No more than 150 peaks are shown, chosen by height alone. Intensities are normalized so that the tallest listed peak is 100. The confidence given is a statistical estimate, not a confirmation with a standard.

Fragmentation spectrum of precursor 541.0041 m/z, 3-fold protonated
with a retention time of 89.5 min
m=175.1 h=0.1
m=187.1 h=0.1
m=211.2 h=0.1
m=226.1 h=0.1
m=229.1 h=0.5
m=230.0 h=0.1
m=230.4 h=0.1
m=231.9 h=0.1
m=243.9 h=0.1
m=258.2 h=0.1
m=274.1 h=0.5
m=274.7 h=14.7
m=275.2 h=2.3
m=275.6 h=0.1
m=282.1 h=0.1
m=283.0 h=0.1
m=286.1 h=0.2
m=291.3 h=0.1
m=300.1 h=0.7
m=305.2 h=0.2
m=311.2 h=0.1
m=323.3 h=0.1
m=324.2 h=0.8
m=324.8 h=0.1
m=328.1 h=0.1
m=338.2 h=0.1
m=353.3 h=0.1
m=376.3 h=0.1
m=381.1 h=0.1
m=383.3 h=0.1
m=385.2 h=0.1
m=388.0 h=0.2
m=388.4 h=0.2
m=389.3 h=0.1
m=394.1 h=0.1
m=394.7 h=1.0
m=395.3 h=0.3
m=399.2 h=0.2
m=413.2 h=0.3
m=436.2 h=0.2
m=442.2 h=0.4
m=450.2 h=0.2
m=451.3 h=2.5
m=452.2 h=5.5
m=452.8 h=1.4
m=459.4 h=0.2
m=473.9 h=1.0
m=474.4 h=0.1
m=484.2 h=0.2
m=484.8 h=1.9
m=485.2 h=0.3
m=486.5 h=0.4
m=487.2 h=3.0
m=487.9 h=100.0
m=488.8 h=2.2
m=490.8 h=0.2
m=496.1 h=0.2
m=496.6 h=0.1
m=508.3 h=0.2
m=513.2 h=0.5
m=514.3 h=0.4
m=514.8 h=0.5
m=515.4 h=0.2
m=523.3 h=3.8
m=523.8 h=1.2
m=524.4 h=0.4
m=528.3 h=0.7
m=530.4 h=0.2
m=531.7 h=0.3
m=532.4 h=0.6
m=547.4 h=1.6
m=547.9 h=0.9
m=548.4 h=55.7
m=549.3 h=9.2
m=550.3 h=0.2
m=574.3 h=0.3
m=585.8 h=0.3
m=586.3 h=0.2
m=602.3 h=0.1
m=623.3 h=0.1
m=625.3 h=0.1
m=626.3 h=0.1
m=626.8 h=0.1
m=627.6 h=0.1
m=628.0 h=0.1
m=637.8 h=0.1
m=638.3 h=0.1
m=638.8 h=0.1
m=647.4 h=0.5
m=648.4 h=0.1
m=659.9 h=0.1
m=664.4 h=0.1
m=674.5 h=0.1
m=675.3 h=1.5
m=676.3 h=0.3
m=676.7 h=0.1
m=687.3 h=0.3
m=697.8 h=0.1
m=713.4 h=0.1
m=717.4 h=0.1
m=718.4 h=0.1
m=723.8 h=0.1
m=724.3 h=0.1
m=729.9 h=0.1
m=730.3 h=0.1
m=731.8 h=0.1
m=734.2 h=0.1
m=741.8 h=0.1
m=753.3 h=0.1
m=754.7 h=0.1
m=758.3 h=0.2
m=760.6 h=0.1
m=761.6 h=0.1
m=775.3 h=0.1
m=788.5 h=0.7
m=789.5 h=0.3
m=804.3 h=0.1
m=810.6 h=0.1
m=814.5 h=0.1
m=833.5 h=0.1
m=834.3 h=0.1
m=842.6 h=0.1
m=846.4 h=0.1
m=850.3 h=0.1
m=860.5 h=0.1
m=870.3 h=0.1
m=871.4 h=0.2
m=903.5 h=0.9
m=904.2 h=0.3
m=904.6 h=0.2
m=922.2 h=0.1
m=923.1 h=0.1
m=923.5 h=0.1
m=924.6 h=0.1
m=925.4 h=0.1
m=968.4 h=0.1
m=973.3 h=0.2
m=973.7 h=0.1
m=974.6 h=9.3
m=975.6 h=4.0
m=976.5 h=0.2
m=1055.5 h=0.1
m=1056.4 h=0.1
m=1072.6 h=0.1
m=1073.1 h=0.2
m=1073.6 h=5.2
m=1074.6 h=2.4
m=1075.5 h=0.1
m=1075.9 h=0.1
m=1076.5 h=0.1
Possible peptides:
- (tmtpro)-WAIIDAVPK(tmtpro), probability 99%
Modifications: a TMTpro tag on the N-terminus and a TMTpro tag on K9; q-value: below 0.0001; Measured neutral mass: 1619.990 Da
Fragment matches: 487.9 [b6++] | 548.4 [y2+] | 274.7 [y2++] | 974.6 [b6+] | 549.3 [y2+ M+1] | 452.2 [b5++] | 1073.6 [b7+] | 975.6 [b6+ M+1] | 451.3 [y1+] | 1074.6 [b7+ M+1]

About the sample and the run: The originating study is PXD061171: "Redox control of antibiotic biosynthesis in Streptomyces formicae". Biological source: Streptomyces formicae. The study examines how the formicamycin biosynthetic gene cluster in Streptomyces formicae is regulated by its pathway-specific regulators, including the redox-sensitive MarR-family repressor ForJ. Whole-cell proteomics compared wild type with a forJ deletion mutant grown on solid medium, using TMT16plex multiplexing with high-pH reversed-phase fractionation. Sample conditions: material: whole-cell biomass; medium: SFM agar; time: 5 days growth. The protease here was trypsin. Tandem mass spectra were obtained on Orbitrap Eclipse by means of CID fragmentation. MS2 resolution: low (0.5 m/z tolerance).